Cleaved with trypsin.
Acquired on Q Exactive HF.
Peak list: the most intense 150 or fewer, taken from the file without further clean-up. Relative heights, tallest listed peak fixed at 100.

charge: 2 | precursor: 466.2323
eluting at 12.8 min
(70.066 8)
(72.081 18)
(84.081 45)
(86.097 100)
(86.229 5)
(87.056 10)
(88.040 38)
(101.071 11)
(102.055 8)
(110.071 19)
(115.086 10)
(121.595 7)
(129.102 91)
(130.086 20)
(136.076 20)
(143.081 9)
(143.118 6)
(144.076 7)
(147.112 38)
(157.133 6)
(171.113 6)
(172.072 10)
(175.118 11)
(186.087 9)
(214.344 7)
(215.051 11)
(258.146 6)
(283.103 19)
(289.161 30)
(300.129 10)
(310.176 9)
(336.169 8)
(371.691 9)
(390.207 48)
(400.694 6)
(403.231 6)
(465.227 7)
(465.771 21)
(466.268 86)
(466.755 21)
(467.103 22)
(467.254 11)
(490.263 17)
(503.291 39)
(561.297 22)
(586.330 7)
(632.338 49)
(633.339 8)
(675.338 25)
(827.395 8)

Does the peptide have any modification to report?
None to report.

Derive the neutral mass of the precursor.
930.450 Da = 2 × (m/z − 1.00728).

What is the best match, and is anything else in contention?
#1 NGQELTGGR: very high

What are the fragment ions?
- imm L/I, 86.097
- a1, 87.056
- imm Q, 101.071
- imm E, 102.055
- a2, 144.076
- b2, 172.072
- y1, 175.118
- internal GQ, 186.087
- b3-17, 283.103
- y3, 289.161
- b3, 300.129
- y7-18^2, 371.691
- y4, 390.207
- y8-17^2, 400.694
- y5, 503.291
- y6, 632.338
- y6 isotope, 633.339